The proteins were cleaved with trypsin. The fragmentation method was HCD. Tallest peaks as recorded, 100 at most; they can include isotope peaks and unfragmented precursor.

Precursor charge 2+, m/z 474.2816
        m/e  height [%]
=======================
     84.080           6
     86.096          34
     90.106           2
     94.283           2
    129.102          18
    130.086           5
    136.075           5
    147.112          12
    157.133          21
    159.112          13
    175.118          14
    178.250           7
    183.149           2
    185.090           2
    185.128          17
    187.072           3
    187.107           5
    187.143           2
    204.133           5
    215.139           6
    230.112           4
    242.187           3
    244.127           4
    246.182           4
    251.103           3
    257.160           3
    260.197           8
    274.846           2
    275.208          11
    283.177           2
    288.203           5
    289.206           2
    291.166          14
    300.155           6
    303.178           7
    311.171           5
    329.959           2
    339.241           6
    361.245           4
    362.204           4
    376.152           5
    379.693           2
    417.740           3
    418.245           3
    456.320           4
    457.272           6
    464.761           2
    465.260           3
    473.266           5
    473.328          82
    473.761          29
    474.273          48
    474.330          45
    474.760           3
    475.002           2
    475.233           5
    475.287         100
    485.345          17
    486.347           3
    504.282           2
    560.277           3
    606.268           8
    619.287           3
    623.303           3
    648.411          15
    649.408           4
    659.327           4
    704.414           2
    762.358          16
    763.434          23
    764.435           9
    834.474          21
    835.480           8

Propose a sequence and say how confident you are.
LADYPIKK (prob. 99%)

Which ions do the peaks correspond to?
147.11 y1 | 275.21 y2 | 485.35 y4 | 648.41 y5 | 763.43 y6 | 834.47 y7 | 417.74 y7 2+ | 185.13 b2 | 300.16 b3 | 560.28 b5 | 129.10 y1-H2O | 130.09 y1-NH3 | 157.13 a2 | 187.07 int AD | 242.19 int IK | 339.24 int PIK | 376.15 int DYP | 84.08 imm(K-NH3) | 86.10 imm(L/I) | 136.08 imm(Y) | 418.25 y7 2+ iso1 | 486.35 y4 iso1 | 649.41 y5 iso1 | 764.44 y6 iso1 | 835.48 y7 iso1

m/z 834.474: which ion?
Ion y7 is the peak at m/z 834.474: the last 7 residues (ADYPIKK), charge 1+.

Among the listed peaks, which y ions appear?
y1, y2, y4, y5, y6 and y7.

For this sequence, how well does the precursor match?
The expected m/z is 474.2817, making the error -0.1 ppm.

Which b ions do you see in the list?
b2, b3 and b5.